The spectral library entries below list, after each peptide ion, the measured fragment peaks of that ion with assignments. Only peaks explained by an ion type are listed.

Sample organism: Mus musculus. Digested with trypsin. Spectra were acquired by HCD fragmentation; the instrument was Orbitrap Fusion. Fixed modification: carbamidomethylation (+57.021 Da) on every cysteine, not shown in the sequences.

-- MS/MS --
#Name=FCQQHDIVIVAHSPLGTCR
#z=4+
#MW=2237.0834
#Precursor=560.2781
• [110.071:479] (imm(H))
• [120.081:1000] (imm(F))
• [133.043:121] (imm(C(cam)))
• [175.118:85] (y1)
• [185.165:85] (int(IV-CO))
• [209.103:49] (int(AH))
• [213.159:76] (int(IV))
• [225.097:75] (int(HS))
• [296.135:58] (int(AHS))
• [308.106:76] (b2)
• [352.182:120] (y6^2)
• [408.655:169] (b6^2)
• [455.223:77] (y8-H2O^2)
• [464.228:62] (y8^2)
• [493.220:151] (y4)
• [549.277:56] (y10^2)
• [596.816:108] (y11-H2O^2)
• [605.823:105] (y11^2)
• [606.307:208] (y5)
• [655.355:58] (y12^2)
• [686.333:53] (y6-NH3)
• [703.356:808] (y6)
• [790.387:536] (y7)
• [816.311:108] (b6)
• [829.421:52] (y15-NH3^2)
• [909.441:47] (y8-H2O)
• [910.433:54] (y8-NH3)
• [927.450:162] (y8)
• [929.404:103] (b7)
• [998.478:144] (y9)
• [1028.472:126] (b8)
• [1097.546:84] (y10)
• [1141.540:78] (b9)
Estimated probability: 99%

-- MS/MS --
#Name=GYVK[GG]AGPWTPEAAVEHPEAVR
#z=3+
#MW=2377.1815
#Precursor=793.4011
• [110.071:31] (imm(H))
• [127.086:22] (int(GP-CO))
• [136.076:28] (imm(Y))
• [155.081:34] (int(GP))
• [159.092:46] (imm(W))
• [175.119:47] (y1)
• [193.097:119] (a2)
• [199.108:27] (int(TP))
• [221.092:152] (b2)
• [226.118:28] (int(AGP))
• [227.103:57] (int(PE))
• [256.147:57] (int(PW-CO))
• [284.139:74] (int(PW))
• [286.187:23] (int(K[GG]A-CO))
• [298.139:45] (int(PEA))
• [314.182:132] (int(K[GG]A))
• [320.159:39] (b3)
• [341.160:76] (int(GPW))
• [342.214:37] (int(VK[GG]))
• [345.224:44] (y3)
• [354.692:40] (y6^2)
• [366.177:16] (int(VEH))
• [367.176:40] (int(PWT-H2O))
• [369.175:41] (int(PEAA))
• [371.204:81] (int(K[GG]AG))
• [385.186:68] (int(PWT))
• [413.250:41] (int(VK[GG]A))
• [419.216:18] (y7^2)
• [442.208:71] (int(GPWT))
• [468.248:28] (int(PEAAV))
• [504.268:24] (y9^2)
• [539.786:55] (y10^2)
• [562.299:71] (b4)
• [571.319:377] (y5)
• [576.313:25] (int(YVK[GG]A))
• [597.290:25] (int(PEAAVE))
• [604.311:25] (y11^2)
• [633.336:70] (b5)
• [652.833:336] (y12^2)
• [687.020:43] (y18^3)
• [690.360:48] (b6)
• [694.348:42] (y13-H2O^2)
• [703.357:125] (y13^2)
• [708.379:276] (y6)
• [796.393:17] (y14^2)
• [819.411:16] (y7-H2O)
• [835.919:46] (b15^2)
• [837.422:251] (y7)
• [844.922:108] (y15^2)
• [864.428:36] (y16-H2O^2)
• [873.434:144] (y16^2)
• [899.949:22] (y17-H2O^2)
• [908.955:69] (y17^2)
• [936.490:176] (y8)
• [1007.527:189] (y9)
• [1030.025:43] (y18^2)
• [1074.536:42] (b9)
• [1078.561:175] (y10)
• [1207.606:83] (y11)
• [1287.638:30] (y12-NH3)
• [1304.660:1000] (y12)
• [1405.706:118] (y13)
Estimated probability: 99%

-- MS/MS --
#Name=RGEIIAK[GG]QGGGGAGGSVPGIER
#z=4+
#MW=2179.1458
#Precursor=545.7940
• [155.081:29] (int(PG))
• [175.119:82] (y1)
• [229.092:23] (int(GGGG))
• [286.163:416] (y5^2)
• [300.130:30] (int(QGGG))
• [343.171:40] (b3)
• [397.211:29] (int(PGIE))
• [417.245:32] (y3)
• [428.262:24] (a4)
• [456.257:88] (b4)
• [474.267:243] (y4)
• [537.285:52] (b17^3)
• [541.349:41] (a5)
• [554.290:40] (y5-NH3)
• [569.342:227] (b5)
• [571.320:1000] (y5)
• [591.329:22] (b11^2)
• [612.381:35] (a6)
• [640.380:183] (b6)
• [646.344:44] (b13-H2O^2)
• [674.860:22] (b14-H2O^2)
• [703.364:24] (b15-H2O^2)
• [703.867:33] (b15-NH3^2)
• [712.382:61] (b15^2)
• [746.888:115] (b16-H2O^2)
• [755.897:66] (b16^2)
• [882.516:38] (b7)
• [1010.570:49] (b8)
• [1067.600:29] (b9)
Estimated probability: 99%

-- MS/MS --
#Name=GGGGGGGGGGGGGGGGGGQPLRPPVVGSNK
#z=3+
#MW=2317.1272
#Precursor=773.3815
• [129.102:541] (y1-H2O)
• [130.086:99] (y1-NH3)
• [147.112:223] (y1)
• [172.071:372] (b3)
• [201.097:275] (a4)
• [229.093:415] (b4)
• [261.155:350] (y2)
• [268.103:214] (b5-H2O)
• [286.113:549] (b5)
• [325.126:473] (b6-H2O)
• [343.138:274] (b6)
• [382.147:924] (b7-H2O)
• [405.209:422] (y4)
• [439.168:586] (b8-H2O)
• [496.189:410] (b9-H2O)
• [504.276:331] (y5)
• [553.210:514] (b10-H2O)
• [582.350:372] (y11^2)
• [667.267:192] (b12-H2O)
• [723.396:172] (y15-NH3^2)
• [731.906:206] (y15^2)
• [732.408:260] (y15^2 isotope)
• [760.425:365] (y16^2)
• [767.712:306] (prec-NH3^3)
• [780.433:340] (y8-NH3)
• [788.933:705] (y17^2)
• [797.453:1000] (y8)
• [817.446:437] (y18^2)
• [837.440:229] (y19-NH3^2)
• [845.952:532] (y19^2)
• [846.450:758] (y19^2 isotope)
• [865.941:213] (y20-NH3^2)
• [874.464:807] (y20^2)
• [902.972:486] (y21^2)
• [903.476:845] (y21^2 isotope)
• [931.487:782] (y22^2)
• [951.485:287] (y23-NH3^2)
• [953.547:331] (y9)
• [960.008:524] (y23^2)
• [988.506:303] (y24^2)
• [1008.514:289] (y25-NH3^2)
• [1122.549:192] (y29-NH3^2)
• [1163.699:633] (y11)
Estimated probability: 99%

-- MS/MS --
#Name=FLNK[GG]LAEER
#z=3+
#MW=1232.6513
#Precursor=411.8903
• [102.054:35] (imm(E))
• [112.086:33] (imm(R-NH3))
• [120.081:1000] (imm(F))
• [158.091:72] (y1-NH3)
• [173.090:49] (int(AE-CO))
• [175.119:294] (y1)
• [185.128:25] (int(LA))
• [201.086:44] (int(AE))
• [228.133:27] (int(LN))
• [233.165:467] (a2)
• [261.160:115] (b2)
• [287.136:42] (y2-NH3)
• [300.165:64] (b4-H2O^2)
• [304.161:344] (y2)
• [328.234:29] (int(K[GG]L-CO))
• [356.226:25] (int(K[GG]L))
• [357.186:91] (int(NK[GG]))
• [375.201:42] (b3)
• [415.192:64] (y3-H2O)
• [433.205:285] (y3)
• [470.269:74] (int(LNK[GG]))
• [486.233:35] (y4-H2O)
• [504.241:730] (y4)
• [600.313:23] (b4-NH3)
• [617.324:441] (y5)
• [859.462:84] (y6)
Estimated probability: 99%

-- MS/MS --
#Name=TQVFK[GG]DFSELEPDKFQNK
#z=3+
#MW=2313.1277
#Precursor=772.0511
• [102.055:55] (imm(E))
• [120.080:121] (imm(F))
• [129.102:186] (y1-H2O)
• [147.112:86] (y1)
• [212.103:53] (b2-H2O)
• [230.113:928] (b2)
• [261.154:76] (y2)
• [263.100:51] (int(DF))
• [329.184:176] (b3)
• [341.181:86] (int(PDK))
• [371.203:52] (y3-H2O)
• [372.189:59] (y3-NH3)
• [438.732:213] (y7^2)
• [489.278:64] (int(VFK[GG]))
• [536.282:167] (y4)
• [664.379:191] (y5)
• [779.410:49] (y6)
• [798.879:148] (y13^2)
• [858.451:76] (y7-H2O)
• [859.433:149] (y7-NH3)
• [876.457:1000] (y7)
• [910.942:58] (y14-H2O^2)
• [919.953:119] (y14^2)
• [920.449:222] (y14^2 isotope)
• [987.483:128] (y8-H2O)
• [993.487:310] (y15^2)
• [1005.500:228] (y8)
• [1034.497:53] (y16-NH3^2)
• [1043.010:109] (y16^2)
• [1098.527:51] (y17-NH3^2)
• [1118.578:118] (y9)
• [1247.623:108] (y10)
• [1334.652:111] (y11)
• [1481.750:52] (y12)
• [1596.748:112] (y13)
Estimated probability: 99%